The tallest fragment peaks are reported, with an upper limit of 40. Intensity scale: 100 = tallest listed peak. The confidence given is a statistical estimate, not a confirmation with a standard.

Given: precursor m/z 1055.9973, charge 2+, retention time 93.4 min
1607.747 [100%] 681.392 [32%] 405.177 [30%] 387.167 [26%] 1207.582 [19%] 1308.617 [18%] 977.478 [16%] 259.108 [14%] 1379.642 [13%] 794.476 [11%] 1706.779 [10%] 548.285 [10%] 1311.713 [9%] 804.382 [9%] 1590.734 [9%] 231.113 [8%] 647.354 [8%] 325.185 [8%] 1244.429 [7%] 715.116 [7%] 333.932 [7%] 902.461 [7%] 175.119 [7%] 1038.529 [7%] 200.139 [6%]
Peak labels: y1 +R = 175.119, y5 = 548.285, y6 +V = 647.354, y9 +GC[Carbamidomethyl]L = 977.478, y11 +TE = 1207.582, y12 +T = 1308.617, y13 +A = 1379.642, y15 +PM = 1607.747, y15^2 = 804.382, b3 +EFQ = 405.177, y8-18 = 902.461, y15-17 = 1590.734, b2-18 = 259.108, b3-18 = 387.167, QVP internal = 325.185
Peptide candidates: {"EFQVPMATTEGC[Carbamidomethyl]LVASTNR": "almost certain"}
Molecular formula: C88H143N25O31S2
Precursor error: -1.1 ppm
Explained intensity: 74%
Bond coverage: 9 of 18
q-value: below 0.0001
Protein match: 3-hydroxy-3-methylglutaryl-coenzyme A reductase (HMGCR, P04035)
Taxon: Homo sapiens

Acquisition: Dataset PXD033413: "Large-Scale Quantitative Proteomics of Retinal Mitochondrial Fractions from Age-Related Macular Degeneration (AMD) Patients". The sample is from Homo sapiens. The sample: material: retinal pigment epithelium, organelle-enriched fraction; clinical group: early AMD (Minnesota Grading System stage 2). Protease used: trypsin. Measured on Orbitrap Fusion Lumos.